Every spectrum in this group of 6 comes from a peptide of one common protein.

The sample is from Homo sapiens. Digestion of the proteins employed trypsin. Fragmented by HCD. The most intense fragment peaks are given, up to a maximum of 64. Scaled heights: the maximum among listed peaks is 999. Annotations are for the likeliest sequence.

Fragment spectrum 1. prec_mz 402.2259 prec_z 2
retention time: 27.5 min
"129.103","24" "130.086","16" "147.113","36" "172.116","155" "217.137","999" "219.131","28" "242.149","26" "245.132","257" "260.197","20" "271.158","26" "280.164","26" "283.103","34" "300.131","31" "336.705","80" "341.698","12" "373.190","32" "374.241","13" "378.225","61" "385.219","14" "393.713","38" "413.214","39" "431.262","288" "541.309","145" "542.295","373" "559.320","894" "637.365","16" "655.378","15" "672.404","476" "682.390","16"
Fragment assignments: 147.11 -> y1+ +K, 260.20 -> y2+ +L, 374.24 -> y3+ +N, 431.26 -> y4+ +G, 559.32 -> y5+ +Q, 280.16 -> y5++, 672.40 -> y6+ +L, 336.71 -> y6++, 245.13 -> b2+ +ML, 373.19 -> b3+ +Q, 129.10 -> y1-H2O+, 130.09 -> y1-NH3+, 542.30 -> y5-NH3+, 655.38 -> y6-NH3+, 217.14 -> a2+, 393.71 -> parent-NH3++, 242.15 -> internal-LQ, 300.13 -> internal-QGN, 413.21 -> internal-LQGN
Proposed peptide: MLQGNLK
Estimated probability: 99%

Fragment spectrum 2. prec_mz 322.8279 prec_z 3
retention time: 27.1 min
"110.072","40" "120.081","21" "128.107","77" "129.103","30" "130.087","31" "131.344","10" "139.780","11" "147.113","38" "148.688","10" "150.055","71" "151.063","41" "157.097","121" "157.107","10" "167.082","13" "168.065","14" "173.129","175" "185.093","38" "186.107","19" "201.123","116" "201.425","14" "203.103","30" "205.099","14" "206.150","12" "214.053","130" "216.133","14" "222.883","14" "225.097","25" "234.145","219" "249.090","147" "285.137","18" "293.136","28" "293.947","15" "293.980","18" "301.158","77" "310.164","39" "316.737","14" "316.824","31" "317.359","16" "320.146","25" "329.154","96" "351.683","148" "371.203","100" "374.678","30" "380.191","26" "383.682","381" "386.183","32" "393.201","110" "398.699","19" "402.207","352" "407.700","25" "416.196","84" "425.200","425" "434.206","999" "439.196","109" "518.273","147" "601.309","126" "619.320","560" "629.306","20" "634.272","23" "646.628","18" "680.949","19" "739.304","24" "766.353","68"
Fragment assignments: 147.11 -> y1+ +K, 234.15 -> y2+ +S, 371.20 -> y3+ +H, 186.11 -> y3++, 518.27 -> y4+ +F, 619.32 -> y5+ +T, 310.16 -> y5++, 766.35 -> y6+ +M(ox), 383.68 -> y6++, 434.21 -> y7++ +T, 201.12 -> b2+ +VT, 129.10 -> y1-H2O+, 130.09 -> y1-NH3+, 216.13 -> y2-H2O+, 601.31 -> y5-H2O+, 301.16 -> y5-H2O++, 351.68 -> y6-CH4SO++, 374.68 -> y6-H2O++, 402.21 -> y7-CH4SO++, 425.20 -> y7-H2O++, 173.13 -> a2+, 316.82 -> parent-H2O+++, 225.10 -> internal-HS, 249.09 -> internal-TM(ox), 285.14 -> internal-FH, 386.18 -> internal-TFH, 110.07 -> immonium H, 120.08 -> immonium F
Proposed peptide: VTM(ox)TFHSK
Estimated probability: 99%

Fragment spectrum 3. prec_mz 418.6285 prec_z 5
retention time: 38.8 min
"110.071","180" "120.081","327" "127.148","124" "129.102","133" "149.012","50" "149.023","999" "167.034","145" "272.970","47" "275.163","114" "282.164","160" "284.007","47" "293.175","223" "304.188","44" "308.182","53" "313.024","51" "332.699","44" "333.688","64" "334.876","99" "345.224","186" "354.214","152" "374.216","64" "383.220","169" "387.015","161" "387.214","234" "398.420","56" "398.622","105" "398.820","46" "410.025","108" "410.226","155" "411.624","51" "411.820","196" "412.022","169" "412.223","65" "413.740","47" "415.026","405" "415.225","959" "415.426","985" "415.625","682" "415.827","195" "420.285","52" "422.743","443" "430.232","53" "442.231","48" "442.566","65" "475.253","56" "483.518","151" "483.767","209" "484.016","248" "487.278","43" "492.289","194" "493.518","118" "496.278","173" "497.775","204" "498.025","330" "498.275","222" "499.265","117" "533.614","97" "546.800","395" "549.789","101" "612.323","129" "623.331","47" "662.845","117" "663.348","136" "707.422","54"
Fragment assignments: 345.22 -> y3+ +GIR, 492.29 -> y4+ +F, 707.42 -> y6+ +SK, 354.21 -> y6++, 422.74 -> y7++ +H, 282.16 -> y7+++, 496.28 -> y8++ +F, 546.80 -> y9++ +T, 612.32 -> y10++ +M, 662.85 -> y11++ +T, 442.23 -> y11+++, 475.25 -> y12+++ +V, 387.02 -> y16^5, 663.35 -> y17+++ +G, 398.42 -> y17^5, 333.69 -> b6++, 383.22 -> b7++ +V, 499.27 -> b9++ +TM, 549.79 -> b10++ +T, 623.33 -> b11++ +F, 413.74 -> y7-H2O++, 487.28 -> y8-H2O++, 374.22 -> b7-H2O++, 415.03 -> parent-H2O^5, 415.23 -> parent-NH3^5, 110.07 -> immonium H, 120.08 -> immonium F, 387.21 -> y16^5 isotope, 398.62 -> y17^5 isotope, 398.82 -> y17^5 2nd isotope, 415.43 -> parent-NH3^5 isotope, 415.63 -> parent-NH3^5 2nd isotope, 415.83 -> parent-NH3^5 3rd isotope, 442.57 -> y11+++ isotope
Proposed peptide: TGHKNKVTMTFHSKFGIR
Estimated probability: 99%

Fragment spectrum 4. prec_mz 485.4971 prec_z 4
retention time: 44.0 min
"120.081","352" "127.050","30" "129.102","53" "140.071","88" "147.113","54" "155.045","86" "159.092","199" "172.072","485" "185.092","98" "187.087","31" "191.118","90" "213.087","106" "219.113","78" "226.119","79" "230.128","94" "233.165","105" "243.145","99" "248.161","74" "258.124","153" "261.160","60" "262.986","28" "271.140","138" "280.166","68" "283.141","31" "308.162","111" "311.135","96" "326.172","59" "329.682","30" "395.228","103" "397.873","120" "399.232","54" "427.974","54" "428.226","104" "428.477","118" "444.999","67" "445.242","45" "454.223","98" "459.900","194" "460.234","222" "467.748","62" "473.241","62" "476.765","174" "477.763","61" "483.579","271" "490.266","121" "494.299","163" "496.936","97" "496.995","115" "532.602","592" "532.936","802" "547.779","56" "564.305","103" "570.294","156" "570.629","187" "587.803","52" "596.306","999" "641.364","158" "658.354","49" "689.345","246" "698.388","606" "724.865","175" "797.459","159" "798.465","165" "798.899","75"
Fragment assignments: 147.11 -> y1+ +K, 490.27 -> y8++, 547.78 -> y9++ +D, 596.31 -> y10++ +P, 397.87 -> y10+++, 689.35 -> y11++ +W, 459.90 -> y11+++, 724.87 -> y12++ +A, 483.58 -> y12+++, 532.60 -> y13+++ +F, 570.29 -> y14+++ +L, 427.97 -> y14++++, 473.24 -> b12+++, 129.10 -> y1-H2O+, 564.31 -> y10-CH4SO++, 213.09 -> b2-H2O+, 326.17 -> b3-H2O+, 120.08 -> immonium F, 159.09 -> immonium W, 428.23 -> y14++++ isotope, 428.48 -> y14++++ 2nd isotope, 460.23 -> y11+++ isotope, 532.94 -> y13+++ isotope, 570.63 -> y14+++ isotope
Proposed peptide: ETLFAWPDKKSNEM(ox)VK
Estimated probability: 99%

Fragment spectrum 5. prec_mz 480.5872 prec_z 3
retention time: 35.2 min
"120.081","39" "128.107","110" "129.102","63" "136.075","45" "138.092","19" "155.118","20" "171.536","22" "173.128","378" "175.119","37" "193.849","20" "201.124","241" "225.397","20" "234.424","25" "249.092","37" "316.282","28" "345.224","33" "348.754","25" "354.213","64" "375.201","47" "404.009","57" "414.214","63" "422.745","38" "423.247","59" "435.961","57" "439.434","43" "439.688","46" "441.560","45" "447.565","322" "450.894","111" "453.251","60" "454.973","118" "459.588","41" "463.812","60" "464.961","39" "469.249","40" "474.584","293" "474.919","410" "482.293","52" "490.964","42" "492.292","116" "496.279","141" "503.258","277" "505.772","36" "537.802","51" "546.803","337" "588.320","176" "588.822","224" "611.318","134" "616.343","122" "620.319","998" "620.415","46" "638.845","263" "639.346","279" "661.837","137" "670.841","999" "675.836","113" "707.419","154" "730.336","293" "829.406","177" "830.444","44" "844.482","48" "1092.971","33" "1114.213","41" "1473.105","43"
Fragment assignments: 175.12 -> y1+ +R, 345.22 -> y3+ +GI, 492.29 -> y4+ +F, 707.42 -> y6+ +SK, 354.21 -> y6++, 844.48 -> y7+ +H, 422.75 -> y7++, 496.28 -> y8++ +F, 546.80 -> y9++ +T, 620.32 -> y10++ +M(ox), 670.84 -> y11++ +T, 447.57 -> y11+++, 201.12 -> b2+ +VT, 537.80 -> y9-H2O++, 588.32 -> y10-CH4SO++, 611.32 -> y10-H2O++, 638.85 -> y11-CH4SO++, 661.84 -> y11-H2O++, 173.13 -> a2+, 474.58 -> parent-H2O+++, 474.92 -> parent-NH3+++, 249.09 -> internal-TM(ox), 120.08 -> immonium F, 588.82 -> y10-CH4SO++ isotope, 639.35 -> y11-CH4SO++ isotope
Proposed peptide: VTM(ox)TFHSKFGIR
Estimated probability: 99%

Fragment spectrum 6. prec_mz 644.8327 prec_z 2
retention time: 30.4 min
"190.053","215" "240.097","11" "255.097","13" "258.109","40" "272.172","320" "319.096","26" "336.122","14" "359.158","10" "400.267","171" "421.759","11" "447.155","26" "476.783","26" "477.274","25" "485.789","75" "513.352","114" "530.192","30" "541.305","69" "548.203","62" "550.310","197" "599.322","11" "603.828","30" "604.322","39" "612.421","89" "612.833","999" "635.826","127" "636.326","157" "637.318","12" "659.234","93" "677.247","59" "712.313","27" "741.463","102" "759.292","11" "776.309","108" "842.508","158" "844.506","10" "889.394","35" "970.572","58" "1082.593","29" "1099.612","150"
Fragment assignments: 272.17 -> y2+ +PR, 400.27 -> y3+ +K, 513.35 -> y4+ +L, 612.42 -> y5+ +V, 741.46 -> y6+ +E, 842.51 -> y7+ +T, 421.76 -> y7++, 970.57 -> y8+ +Q, 485.79 -> y8++, 1099.61 -> y9+ +E, 550.31 -> y9++, 190.05 -> b1+ +(ac)-M(ox), 319.10 -> b2+ +E, 447.16 -> b3+ +Q, 548.20 -> b4+ +T, 677.25 -> b5+ +E, 776.31 -> b6+ +V, 889.39 -> b7+ +L, 476.78 -> y8-H2O++, 477.27 -> y8-NH3++, 1082.59 -> y9-NH3+, 541.31 -> y9-H2O++, 255.10 -> b2-CH4SO+, 530.19 -> b4-H2O+, 659.23 -> b5-H2O+, 712.31 -> b6-CH4SO+, 759.29 -> b6-NH3+, 612.83 -> parent-CH4SO++, 635.83 -> parent-H2O++, 636.33 -> parent-NH3++, 240.10 -> internal-EQ-H2O, 258.11 -> internal-EQ, 359.16 -> internal-EQT
Proposed peptide: (ac)-M(ox)EQTEVLKPR
Estimated probability: 99%

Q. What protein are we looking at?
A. Cysteine dioxygenase type 1 (CDO1, Q16878).

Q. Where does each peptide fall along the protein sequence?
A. MEQTEVLKPR (1-10), MLQGNLK (97-103), ETLFAWPDKKSNEMVK (104-119), TGHKNKVTMTFHSKFGIR (171-188), VTMTFHSK (177-184), VTMTFHSKFGIR (177-188).

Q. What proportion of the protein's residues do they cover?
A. 26% (51 of 200 residues).